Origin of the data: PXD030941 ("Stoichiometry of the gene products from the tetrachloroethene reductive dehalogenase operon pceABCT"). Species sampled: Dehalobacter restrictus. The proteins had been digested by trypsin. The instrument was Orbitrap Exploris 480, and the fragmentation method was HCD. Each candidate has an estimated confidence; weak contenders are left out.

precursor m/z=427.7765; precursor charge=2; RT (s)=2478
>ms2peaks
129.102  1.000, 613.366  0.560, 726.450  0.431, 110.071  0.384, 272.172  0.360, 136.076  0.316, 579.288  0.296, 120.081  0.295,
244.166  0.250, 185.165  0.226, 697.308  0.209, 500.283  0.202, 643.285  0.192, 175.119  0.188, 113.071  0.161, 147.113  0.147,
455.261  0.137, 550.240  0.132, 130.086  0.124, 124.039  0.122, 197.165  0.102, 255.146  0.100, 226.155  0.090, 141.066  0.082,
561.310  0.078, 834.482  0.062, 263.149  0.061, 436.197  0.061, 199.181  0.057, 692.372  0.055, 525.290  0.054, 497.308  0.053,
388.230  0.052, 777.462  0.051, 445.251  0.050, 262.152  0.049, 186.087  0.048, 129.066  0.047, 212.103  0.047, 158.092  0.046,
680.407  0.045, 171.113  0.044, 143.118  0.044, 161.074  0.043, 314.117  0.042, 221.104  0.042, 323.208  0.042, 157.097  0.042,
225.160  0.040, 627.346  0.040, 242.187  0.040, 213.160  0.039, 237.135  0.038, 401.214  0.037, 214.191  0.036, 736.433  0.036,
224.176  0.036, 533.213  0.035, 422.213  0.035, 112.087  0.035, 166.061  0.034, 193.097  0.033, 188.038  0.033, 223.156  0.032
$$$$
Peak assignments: imm. R-NH3 at 112.087, y1-NH3 at 158.092, y1 at 175.119, a2 at 214.191, b2-H2O at 224.176, b2-NH3 at 225.160, b2 at 242.187, y2-NH3 at 255.146, y2 at 272.172, y3 at 401.214, y4 at 500.283, y5 at 613.366, y6 at 726.450
Proposed peptide: KLIVEPR
Confidence: 0.99
PTMs: none | Chemical formula: C39H71N11O10 | Error: -0.1 ppm | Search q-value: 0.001 | Source protein: Stage V sporulation protein S (GQ588_06315, A0A857DJC7) | Location: 80-86 | Precursor neutral mass: 853.538 Da